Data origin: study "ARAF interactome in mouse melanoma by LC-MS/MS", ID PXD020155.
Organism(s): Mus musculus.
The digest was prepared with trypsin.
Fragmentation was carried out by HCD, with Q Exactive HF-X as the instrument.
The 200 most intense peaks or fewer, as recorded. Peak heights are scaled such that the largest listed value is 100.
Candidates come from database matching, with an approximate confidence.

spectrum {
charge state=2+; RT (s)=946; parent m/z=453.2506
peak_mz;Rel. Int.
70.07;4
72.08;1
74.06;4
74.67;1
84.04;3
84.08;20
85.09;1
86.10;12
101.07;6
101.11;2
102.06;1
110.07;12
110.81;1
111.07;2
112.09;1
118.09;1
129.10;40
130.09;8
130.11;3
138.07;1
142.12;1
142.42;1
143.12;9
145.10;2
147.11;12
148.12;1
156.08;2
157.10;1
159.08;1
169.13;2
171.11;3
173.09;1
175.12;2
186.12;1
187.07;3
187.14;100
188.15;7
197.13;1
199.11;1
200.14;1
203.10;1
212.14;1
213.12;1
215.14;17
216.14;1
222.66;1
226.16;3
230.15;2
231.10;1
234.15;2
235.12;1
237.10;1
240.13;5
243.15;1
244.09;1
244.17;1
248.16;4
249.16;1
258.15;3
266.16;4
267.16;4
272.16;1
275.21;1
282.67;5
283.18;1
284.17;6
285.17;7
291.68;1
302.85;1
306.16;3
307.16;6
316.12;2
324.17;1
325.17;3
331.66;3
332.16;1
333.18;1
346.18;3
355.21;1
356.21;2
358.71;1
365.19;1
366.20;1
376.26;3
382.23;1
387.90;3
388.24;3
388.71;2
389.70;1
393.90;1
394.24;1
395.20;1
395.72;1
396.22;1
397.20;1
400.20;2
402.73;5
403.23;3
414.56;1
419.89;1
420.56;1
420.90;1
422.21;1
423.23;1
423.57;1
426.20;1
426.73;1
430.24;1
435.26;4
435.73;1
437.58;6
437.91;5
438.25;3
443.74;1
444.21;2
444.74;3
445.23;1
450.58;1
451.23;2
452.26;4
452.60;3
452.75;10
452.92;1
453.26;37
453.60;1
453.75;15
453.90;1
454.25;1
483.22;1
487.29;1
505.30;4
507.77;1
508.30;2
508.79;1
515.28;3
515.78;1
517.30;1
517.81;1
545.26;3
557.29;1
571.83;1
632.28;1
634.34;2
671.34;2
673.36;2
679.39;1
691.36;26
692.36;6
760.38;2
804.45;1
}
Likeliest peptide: TLGEEKTK, firm
Calculated mass: 904.4866 Da; Precursor error: +0.1 ppm; Matched intensity: 55%; Bonds covered: 7 of 7; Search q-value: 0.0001; Protein's organism: Mus musculus
Peak annotations:
y1 147.11
y2 248.16
y3 376.26
y4 505.30
y5 634.34
y6 691.36
y6^2 346.18
y7 804.45
y7^2 402.73
b2 215.14
b3 272.16
y1-H2O 129.10
y1-NH3 130.09
y2-H2O 230.15
y4-H2O 487.29
b2-H2O 197.13
a1 74.06
a2 187.14
a3 244.17
precursor-NH3^2 444.74
int. LG-CO 143.12
int. GE-CO 159.08
int. LG 171.11
int. GE 187.07
int. EK-H2O 240.13
int. EK 258.15
Imm-E-H2O 84.04
Imm-K-NH3 84.08
Imm-L/I 86.10
Imm-K 101.11
Imm-E 102.06
Imm-K-NH3 13C 85.09
y1-H2O 13C 130.11
y1 13C 148.12
a2 13C 188.15
y7^2 13C 403.23
y6 13C 692.36